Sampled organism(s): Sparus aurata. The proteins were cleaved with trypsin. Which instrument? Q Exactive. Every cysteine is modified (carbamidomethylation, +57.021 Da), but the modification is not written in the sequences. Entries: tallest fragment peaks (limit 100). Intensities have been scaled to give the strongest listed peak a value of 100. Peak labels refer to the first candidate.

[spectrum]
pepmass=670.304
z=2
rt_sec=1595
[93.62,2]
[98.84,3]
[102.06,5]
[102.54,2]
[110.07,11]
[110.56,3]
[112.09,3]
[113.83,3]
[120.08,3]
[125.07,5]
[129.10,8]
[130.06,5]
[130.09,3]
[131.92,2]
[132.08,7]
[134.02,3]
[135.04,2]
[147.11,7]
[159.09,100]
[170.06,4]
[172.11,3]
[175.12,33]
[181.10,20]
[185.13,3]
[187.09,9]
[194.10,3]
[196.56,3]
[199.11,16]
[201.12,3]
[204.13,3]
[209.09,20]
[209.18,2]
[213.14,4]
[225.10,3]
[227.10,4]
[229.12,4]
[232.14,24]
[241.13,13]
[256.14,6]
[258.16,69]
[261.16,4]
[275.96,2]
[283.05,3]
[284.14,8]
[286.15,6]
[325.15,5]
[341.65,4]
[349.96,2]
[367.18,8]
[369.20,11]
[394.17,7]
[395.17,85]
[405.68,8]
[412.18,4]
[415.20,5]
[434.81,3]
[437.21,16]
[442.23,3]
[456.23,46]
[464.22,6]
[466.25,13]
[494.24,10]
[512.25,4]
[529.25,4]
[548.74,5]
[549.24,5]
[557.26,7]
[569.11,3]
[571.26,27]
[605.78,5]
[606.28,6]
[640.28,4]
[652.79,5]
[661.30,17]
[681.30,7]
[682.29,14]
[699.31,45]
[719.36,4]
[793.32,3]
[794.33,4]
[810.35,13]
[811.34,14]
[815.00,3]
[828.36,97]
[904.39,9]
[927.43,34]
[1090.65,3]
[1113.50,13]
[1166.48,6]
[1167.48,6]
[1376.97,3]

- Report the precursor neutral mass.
  1338.593 Da, from (m/z − 1.00728) × 2.

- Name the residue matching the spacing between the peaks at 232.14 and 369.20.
  Taking the difference yields 137.06, in agreement with histidine (H), residue mass 137.06.

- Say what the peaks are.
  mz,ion
175.12,y1
232.14,y2
369.20,y3
456.23,y4
571.26,y5
699.31,y6
828.36,y7
927.43,y8
464.22,y8^2+
1113.50,y9
557.26,y9^2+
605.78,y10^2+
227.10,b2
512.25,b4
681.30,y6-H2O
682.29,y6-NH3
341.65,y6-NH3^2+
810.35,y7-H2O
405.68,y7-H2O^2+
548.74,y9-NH3^2+
209.09,b2-H2O
395.17,b3-H2O
494.24,b4-H2O
102.06,a1
199.11,a2
661.30,precursor-H2O^2+
201.12,VE-CO internal
225.10,SH internal
229.12,VE internal
256.14,PW-CO internal
258.16,WV-CO internal
284.14,PW internal
286.15,WV internal
415.20,WVE internal
110.07,imm H
112.09,imm R-NH3
159.09,imm W
549.24,y9-NH3^2+ 13C
606.28,y10^2+ 13C

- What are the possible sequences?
  EPWVEQDSHGR
Probability: 0.99

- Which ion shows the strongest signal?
  mz=159.09; ion=imm W; description=the immonium ion of tryptophan

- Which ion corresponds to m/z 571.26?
  m/z: 571.26 | Ion: y5 | Description: the last 5 residues (DSHGR), charge 1+